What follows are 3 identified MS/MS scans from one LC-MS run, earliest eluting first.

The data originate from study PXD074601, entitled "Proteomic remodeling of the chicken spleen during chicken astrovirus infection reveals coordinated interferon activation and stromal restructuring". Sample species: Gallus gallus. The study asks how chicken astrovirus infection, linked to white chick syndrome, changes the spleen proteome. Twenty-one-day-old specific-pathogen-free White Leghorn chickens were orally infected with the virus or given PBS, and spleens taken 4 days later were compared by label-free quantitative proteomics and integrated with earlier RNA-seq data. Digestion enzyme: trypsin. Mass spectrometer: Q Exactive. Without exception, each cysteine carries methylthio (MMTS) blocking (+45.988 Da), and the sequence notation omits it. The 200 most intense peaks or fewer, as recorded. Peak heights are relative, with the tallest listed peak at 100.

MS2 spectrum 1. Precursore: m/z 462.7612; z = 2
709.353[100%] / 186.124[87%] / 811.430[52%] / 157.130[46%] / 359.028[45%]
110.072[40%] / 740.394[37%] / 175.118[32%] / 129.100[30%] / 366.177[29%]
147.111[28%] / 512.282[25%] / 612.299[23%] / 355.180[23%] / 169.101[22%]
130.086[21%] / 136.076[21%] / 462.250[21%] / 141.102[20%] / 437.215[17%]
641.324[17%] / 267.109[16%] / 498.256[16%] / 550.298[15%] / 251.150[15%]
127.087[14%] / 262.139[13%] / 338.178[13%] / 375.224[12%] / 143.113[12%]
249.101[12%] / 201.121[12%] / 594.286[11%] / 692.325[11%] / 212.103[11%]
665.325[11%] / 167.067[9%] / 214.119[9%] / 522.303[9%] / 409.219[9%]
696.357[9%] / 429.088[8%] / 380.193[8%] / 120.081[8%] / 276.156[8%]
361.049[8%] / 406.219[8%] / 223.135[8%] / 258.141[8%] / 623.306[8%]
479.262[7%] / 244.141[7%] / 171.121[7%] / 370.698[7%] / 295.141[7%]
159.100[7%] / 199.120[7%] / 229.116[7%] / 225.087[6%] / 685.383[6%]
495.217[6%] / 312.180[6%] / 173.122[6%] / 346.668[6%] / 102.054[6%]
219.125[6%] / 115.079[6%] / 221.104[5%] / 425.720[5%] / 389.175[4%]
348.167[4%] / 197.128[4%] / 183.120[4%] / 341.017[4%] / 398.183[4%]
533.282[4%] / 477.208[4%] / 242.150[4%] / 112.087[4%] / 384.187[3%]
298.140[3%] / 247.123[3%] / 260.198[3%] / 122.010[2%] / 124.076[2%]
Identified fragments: 102.054 (Imm-E), 110.072 (Imm-H), 130.086 (y1-NH3), 147.111 (y1), 262.139 (y2), 348.167 (int VEH-H2O), 366.177 (int VEH), 370.698 (y6++), 375.224 (y3), 380.193 (int EHL), 406.219 (y7++), 437.215 (int AVEH), 479.262 (int VEHL), 495.217 (int EHLD), 512.282 (y4), 522.303 (a5), 550.298 (b5), 641.324 (y5), 740.394 (y6), 811.430 (y7)
Potential peptides: {"IAVEHLDK": 0.99}
Mods: none; Precursor mass error: +0.2 ppm; Order not fixed by the main ion series: none

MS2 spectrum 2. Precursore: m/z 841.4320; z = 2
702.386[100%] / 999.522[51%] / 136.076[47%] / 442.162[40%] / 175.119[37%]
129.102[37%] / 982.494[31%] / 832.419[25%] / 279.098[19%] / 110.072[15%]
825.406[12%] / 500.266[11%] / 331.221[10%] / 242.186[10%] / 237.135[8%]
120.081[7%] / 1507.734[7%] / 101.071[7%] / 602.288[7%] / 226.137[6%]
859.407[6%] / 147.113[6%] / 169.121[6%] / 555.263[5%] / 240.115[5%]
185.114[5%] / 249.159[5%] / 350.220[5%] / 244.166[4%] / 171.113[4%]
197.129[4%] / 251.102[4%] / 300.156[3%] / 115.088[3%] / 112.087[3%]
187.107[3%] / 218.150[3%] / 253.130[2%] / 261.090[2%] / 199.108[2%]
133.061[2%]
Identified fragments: 112.087 (Imm-R-NH3), 136.076 (Imm-Y), 175.119 (y1), 242.186 (int LK), 251.102 (a2), 261.090 (b2-H2O), 279.098 (b2), 331.221 (y2), 442.162 (b3), 500.266 (y8++), 702.386 (y11++), 832.419 (prec-H2O++), 982.494 (y8-NH3), 999.522 (y8), 1507.734 (b12)
Potential peptides: {"YDYLKPIAEEERR": 0.90}
Mods: none; Precursor mass error: +1.4 ppm; Order not fixed by the main ion series: Y1-D2, L4-K5, P6-E11

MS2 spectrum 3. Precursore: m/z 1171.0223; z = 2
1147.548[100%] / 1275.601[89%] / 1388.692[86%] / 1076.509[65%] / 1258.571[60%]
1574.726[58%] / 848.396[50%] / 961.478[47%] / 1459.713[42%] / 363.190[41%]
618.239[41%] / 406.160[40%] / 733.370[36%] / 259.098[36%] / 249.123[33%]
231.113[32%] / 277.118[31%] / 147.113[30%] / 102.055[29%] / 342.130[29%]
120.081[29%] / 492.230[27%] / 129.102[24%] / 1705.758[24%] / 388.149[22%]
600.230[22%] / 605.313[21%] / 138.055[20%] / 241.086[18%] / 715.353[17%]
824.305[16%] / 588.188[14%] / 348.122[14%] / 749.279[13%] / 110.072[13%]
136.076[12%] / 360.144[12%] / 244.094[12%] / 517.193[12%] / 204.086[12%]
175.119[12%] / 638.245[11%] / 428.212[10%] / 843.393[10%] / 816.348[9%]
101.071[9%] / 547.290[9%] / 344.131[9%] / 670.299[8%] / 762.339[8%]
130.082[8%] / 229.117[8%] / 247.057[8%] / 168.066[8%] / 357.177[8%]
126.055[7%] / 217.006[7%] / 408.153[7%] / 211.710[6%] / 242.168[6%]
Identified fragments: 101.071 (Imm-Q), 102.055 (a1), 120.081 (Imm-F), 129.102 (y1-H2O), 147.113 (y1), 229.117 (int DI), 244.094 (int DQ), 249.123 (a2), 277.118 (b2), 348.122 (int TMD), 357.177 (int IDQ), 363.190 (y3), 388.149 (b3-H2O), 406.160 (b3), 428.212 (int DALQ), 492.230 (y4), 517.193 (b4-H2O), 605.313 (y5), 618.239 (b5-H2O), 715.353 (y6-H2O), 733.370 (y6), 749.279 (b6-H2O), 848.396 (y7), 961.478 (y8), 1076.509 (y9), 1147.548 (y10), 1258.571 (y11-NH3), 1275.601 (y11), 1388.692 (y12), 1459.713 (y13)
Potential peptides: {"EFEETMDALQADIDQLESEK": 0.99}
Mods: none; Precursor mass error: -0.6 ppm; Order not fixed by the main ion series: E1-F2, E4-D7, S18-E19